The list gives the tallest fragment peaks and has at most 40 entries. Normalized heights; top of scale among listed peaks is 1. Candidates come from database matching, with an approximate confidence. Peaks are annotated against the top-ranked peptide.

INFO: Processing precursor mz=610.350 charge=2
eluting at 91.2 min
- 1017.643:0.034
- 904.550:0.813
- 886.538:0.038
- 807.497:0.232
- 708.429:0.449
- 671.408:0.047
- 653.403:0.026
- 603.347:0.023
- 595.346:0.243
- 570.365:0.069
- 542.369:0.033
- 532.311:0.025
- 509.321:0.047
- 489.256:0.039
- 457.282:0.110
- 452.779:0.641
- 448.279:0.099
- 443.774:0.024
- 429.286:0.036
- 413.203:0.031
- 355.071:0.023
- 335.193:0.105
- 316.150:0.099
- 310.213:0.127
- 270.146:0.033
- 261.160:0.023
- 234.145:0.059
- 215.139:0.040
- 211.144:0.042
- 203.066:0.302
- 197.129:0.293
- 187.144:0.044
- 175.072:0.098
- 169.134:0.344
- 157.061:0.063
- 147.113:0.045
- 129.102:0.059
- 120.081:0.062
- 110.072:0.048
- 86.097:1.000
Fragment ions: y1 +K 147.113 | y2 +S 234.145 | y3 +T 335.193 | y4 +L 448.279 | y5 +F 595.346 | y6 +I 708.429 | y7 +V 807.497 | y8 +P 904.550 | y8²⁺ 452.779 | y9 +L 1017.643 | y9²⁺ 509.321 | b2 +SD 203.066 | b3 +L 316.150 | b4 +P 413.203 | y1-H2O 129.102 | y8-H2O 886.538 | y8-H2O²⁺ 443.774 | a2 175.072 | internal-PV-CO 169.134 | internal-LT-CO 187.144 | internal-PV 197.129 | internal-LP 211.144 | internal-LT 215.139 | internal-IF 261.160 | internal-LPV 310.213 | internal-PVIF 457.282 | internal-PVIFL 570.365 | internal-PVIFLT 671.408 | L/I immonium 86.097 | F immonium 120.081
Peptide: SDLPVIFLTSK (very high, 99%)
Modifications: none
Share of listed intensity explained: 94%
Observed mass: 1218.685 Da
Stretches of unproven order: S1-D2

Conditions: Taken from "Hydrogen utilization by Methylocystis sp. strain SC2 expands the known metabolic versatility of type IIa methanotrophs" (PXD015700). organism=Methylocystis hydrogenophila. Sample conditions: strain: SC2; material: cells. Cleaved with trypsin. Tandem mass spectra were obtained on Q Exactive.